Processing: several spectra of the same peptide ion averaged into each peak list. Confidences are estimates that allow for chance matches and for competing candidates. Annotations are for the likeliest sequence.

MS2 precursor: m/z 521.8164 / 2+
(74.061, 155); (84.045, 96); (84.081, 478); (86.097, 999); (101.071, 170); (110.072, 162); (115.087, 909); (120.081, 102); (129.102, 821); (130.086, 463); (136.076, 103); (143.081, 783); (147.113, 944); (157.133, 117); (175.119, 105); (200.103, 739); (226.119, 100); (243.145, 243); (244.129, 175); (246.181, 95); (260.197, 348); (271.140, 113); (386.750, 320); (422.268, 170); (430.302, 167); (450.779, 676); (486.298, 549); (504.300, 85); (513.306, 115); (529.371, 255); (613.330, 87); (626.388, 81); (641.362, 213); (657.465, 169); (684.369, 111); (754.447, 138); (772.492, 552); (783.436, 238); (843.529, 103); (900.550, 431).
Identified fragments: {"147.113": "y1 +K", "260.197": "y2 +I", "430.302": "y4 +AV", "529.371": "y5 +V", "657.465": "y6 +K", "772.492": "y7 +N[Deamidated]", "386.750": "y7^2", "843.529": "y8 +A", "422.268": "y8^2", "900.550": "y9 +G", "450.779": "y9^2", "486.298": "y10^2 +A", "143.081": "b2 +AA", "200.103": "b3 +G", "271.140": "b4 +A", "613.330": "b7 +N[Deamidated]KV", "684.369": "b8 +A", "783.436": "b9 +V", "129.102": "y1-H2O", "130.086": "y1-NH3", "115.087": "a2", "243.145": "a4", "513.306": "parent-NH3^2", "244.129": "internal N[Deamidated]K", "84.081": "imm. K-NH3", "86.097": "imm. L/I"}
Likeliest peptide: AAGAN[Deamidated]KVAVIK, probability 99%
Modifications: deamidation on N5
Molecular formula: C46H83N13O14
Theoretical neutral mass: 1041.6182 Da
Backbone bonds with an ion: 10 of 10
Taxon: Escherichia coli
Residues whose order the peaks leave open: none

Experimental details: Material from Escherichia coli was analysed. Peptide fragmentation: HCD.